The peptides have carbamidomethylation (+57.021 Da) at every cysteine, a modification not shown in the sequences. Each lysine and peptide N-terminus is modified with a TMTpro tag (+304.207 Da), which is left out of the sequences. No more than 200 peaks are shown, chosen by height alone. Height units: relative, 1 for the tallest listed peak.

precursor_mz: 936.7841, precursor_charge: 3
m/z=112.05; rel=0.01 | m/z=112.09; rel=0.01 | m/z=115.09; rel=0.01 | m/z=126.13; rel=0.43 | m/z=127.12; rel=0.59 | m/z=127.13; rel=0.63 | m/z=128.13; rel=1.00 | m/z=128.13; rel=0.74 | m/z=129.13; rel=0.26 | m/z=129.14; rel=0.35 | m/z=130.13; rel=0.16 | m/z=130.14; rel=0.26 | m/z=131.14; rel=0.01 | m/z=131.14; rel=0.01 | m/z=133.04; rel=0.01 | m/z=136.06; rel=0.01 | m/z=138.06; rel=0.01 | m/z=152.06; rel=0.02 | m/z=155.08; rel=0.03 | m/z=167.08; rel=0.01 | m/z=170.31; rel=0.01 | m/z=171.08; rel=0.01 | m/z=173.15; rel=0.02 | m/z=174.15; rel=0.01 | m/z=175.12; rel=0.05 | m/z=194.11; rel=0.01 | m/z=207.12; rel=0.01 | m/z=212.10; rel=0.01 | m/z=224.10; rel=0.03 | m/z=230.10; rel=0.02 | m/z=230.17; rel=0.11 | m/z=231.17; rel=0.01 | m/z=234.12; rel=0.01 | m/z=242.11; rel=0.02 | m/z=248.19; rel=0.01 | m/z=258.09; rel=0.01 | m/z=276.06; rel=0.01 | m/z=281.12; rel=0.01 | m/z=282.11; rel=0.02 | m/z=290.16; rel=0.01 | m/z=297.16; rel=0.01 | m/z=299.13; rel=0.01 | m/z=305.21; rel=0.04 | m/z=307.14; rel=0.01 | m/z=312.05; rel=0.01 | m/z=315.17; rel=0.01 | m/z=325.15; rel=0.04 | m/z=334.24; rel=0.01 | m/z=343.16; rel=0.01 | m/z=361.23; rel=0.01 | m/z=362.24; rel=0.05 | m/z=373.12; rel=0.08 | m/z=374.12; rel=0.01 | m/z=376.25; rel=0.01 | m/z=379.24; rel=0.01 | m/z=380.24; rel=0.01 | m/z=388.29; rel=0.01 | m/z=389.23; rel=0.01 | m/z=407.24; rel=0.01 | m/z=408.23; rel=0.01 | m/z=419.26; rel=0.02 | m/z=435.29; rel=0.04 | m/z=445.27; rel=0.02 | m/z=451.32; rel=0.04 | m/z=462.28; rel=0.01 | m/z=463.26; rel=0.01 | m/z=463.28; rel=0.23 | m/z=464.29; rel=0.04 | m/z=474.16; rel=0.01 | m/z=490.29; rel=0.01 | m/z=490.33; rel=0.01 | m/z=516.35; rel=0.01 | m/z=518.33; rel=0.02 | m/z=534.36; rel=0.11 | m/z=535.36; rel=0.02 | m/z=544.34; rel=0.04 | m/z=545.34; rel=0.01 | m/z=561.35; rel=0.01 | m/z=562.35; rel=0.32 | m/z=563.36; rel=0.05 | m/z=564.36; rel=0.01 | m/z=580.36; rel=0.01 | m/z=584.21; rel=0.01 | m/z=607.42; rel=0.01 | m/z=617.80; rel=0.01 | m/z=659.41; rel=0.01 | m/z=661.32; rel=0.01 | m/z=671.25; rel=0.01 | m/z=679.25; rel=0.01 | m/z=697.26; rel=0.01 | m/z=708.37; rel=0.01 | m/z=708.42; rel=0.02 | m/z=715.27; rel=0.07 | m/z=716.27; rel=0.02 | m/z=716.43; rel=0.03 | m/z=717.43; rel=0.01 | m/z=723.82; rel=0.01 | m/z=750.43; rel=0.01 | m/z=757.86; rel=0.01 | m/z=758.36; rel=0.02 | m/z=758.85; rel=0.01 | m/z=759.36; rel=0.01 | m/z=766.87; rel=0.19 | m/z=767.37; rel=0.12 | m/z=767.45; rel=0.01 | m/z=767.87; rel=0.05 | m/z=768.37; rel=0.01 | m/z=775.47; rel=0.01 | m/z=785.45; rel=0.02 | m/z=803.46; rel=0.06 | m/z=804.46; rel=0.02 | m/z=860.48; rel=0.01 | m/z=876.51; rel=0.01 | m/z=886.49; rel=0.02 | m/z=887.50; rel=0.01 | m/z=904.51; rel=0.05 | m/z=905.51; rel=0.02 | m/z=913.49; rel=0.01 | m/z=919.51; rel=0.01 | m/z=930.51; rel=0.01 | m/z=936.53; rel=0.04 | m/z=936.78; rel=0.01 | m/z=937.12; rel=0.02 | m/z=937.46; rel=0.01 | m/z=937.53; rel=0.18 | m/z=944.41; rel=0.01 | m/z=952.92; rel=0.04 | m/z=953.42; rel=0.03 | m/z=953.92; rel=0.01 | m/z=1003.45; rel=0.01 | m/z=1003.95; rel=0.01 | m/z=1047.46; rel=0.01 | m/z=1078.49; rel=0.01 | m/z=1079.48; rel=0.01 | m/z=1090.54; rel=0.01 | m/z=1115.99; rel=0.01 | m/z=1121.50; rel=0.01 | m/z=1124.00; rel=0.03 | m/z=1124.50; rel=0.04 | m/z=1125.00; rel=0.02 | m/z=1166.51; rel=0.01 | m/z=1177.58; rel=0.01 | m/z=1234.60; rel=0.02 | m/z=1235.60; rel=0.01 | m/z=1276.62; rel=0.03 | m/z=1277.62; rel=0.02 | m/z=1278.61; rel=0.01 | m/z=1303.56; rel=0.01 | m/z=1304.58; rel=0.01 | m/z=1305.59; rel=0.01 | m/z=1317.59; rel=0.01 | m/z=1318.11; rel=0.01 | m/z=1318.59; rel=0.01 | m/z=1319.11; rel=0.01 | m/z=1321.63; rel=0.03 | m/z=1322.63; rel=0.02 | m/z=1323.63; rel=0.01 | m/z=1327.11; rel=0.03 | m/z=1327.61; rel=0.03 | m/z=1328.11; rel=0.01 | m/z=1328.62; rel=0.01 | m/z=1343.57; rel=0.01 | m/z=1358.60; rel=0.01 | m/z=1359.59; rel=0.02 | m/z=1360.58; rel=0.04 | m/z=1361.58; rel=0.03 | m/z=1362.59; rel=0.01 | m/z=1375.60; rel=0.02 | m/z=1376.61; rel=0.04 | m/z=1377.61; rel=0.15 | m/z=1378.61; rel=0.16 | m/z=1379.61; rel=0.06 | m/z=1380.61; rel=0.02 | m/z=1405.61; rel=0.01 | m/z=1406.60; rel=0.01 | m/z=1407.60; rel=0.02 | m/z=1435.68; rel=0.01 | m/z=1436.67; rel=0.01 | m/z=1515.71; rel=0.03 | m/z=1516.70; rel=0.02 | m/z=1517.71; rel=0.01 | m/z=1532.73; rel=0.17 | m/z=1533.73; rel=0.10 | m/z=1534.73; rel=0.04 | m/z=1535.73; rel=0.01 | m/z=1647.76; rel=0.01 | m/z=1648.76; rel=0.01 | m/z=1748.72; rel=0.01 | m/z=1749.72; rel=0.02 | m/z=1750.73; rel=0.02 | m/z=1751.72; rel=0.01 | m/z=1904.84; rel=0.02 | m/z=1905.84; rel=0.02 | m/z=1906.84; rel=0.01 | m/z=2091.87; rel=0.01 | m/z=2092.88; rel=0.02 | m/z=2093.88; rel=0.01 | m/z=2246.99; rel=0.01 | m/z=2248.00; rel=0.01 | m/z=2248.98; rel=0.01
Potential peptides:
1) GTVPGSTPCDPNSGSCYCKR	secure, 99%
Modifications: only the fixed ones | Formula: C103[13C]14H188N30[15N]4O39S3 | Share of listed intensity explained: 80% | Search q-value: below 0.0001 | Protein's organism: Homo sapiens
Matched peaks:
128.13: reporter ion
128.13: reporter ion
127.13: reporter ion
127.12: reporter ion
126.13: reporter ion
129.14: reporter ion
562.35: b3
129.13: reporter ion
130.14: reporter ion
463.28: b2
766.87: y10²⁺
1532.73: y10
130.13: reporter ion
767.37: y10²⁺ 13C
534.36: a3
1533.73: y10 13C
373.12: internal-PCD
803.46: b6
563.36: b3 13C
767.87: y10²⁺ 13C2
904.51: b7
175.12: y1
362.24: b1
1534.73: y10 13C2
544.34: b3-H2O
305.21: cleaved tag
952.92: y13²⁺
435.29: a2
1124.50: y17²⁺ 13C
464.29: b2 13C
716.43: b5
953.42: y13²⁺ 13C
1515.71: y10-NH3
1276.62: b10
1124.00: y17²⁺
155.08: internal-PG
1321.63: y8
224.10: internal-PGS-H2O
1234.60: y7
445.27: b2-H2O
886.49: b7-H2O
242.11: internal-PGS
1904.84: y13
1905.84: y13 13C
758.36: y10-NH3²⁺
535.36: a3 13C
1322.63: y8 13C
1516.70: y10-NH3 13C
905.51: b7 13C
804.46: b6 13C
937.12: p³⁺ 13C
785.45: b6-H2O
1277.62: b10 13C
1125.00: y17²⁺ 13C2
230.10: internal-PC-CO
775.47: a6
1235.60: y7 13C
1435.68: y9
212.10: internal-PN
343.16: internal-PGST
758.85: y10-NH3²⁺ 13C
258.09: internal-PC
953.92: y13²⁺ 13C2
1090.54: y5
768.37: y10²⁺ 13C3
374.12: internal-PCD 13C
876.51: a7
887.50: b7-H2O 13C
2246.99: y17
661.32: y8²⁺
474.16: internal-TPCD
1647.76: y11
299.13: internal-PNS
930.51: y4
131.14: reporter ion
750.43: y3-NH3
757.86: y10-H2O²⁺
717.43: b5 13C
607.42: y2
2248.00: y17 13C
1535.73: y10 13C3
1906.84: y13 13C2
1436.67: y9 13C
1648.76: y11 13C
1177.58: y6
131.14: reporter ion
564.36: b3 13C2
671.25: internal-PCDPNS
767.45: y3
1517.71: y10-NH3 13C2
281.12: internal-PNS-H2O
112.09: Imm-R-NH3
1003.45: y14²⁺
913.49: y4-NH3
759.36: y10-NH3²⁺ 13C2
2248.98: y17 13C2
936.78: p³⁺
944.41: y13-NH3²⁺
545.34: b3-H2O 13C
276.06: internal-CD
133.04: Imm-C(cam)
1003.95: y14²⁺ 13C
1323.63: y8 13C2
334.24: a1
659.41: b4
617.80: y7²⁺
584.21: internal-PCDPN

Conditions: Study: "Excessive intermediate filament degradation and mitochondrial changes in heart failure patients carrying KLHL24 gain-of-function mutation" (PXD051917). The sample was taken from Homo sapiens. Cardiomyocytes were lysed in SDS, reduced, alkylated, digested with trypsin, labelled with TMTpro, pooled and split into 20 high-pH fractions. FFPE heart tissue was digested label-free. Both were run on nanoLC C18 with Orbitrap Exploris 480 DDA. Protein digestion was performed with trypsin. The peptide ions were fragmented by HCD; the mass spectrometer was Orbitrap Exploris 480.